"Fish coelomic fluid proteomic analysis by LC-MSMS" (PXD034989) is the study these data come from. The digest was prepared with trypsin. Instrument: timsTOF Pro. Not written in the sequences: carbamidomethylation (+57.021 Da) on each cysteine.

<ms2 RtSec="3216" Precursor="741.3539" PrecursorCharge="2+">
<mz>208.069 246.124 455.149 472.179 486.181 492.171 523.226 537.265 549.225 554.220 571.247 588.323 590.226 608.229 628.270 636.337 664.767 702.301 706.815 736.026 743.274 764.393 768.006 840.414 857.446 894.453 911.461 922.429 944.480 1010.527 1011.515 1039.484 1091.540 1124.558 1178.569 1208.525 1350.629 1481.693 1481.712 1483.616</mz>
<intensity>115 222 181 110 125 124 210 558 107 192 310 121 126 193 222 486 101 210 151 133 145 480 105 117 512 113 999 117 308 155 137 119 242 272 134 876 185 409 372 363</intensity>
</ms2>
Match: NENNVFQVQDFK (0.99)
Chemical formula: C65H96N18O22
Precursor error: -1.0 ppm
Explained intensity: 40%
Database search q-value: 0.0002
Observed mass: 1480.693 Da
Stretches of unproven order: N1-N4, Q9-K12
Fragment matches:
- 455.149: b4-NH3
- 472.179: b4
- 537.265: y4
- 554.220: b5-NH3
- 571.247: b5
- 636.337: y5
- 764.393: y6
- 911.461: y7
- 1010.527: y8
- 1350.629: y11-NH3
- 1481.693: precursor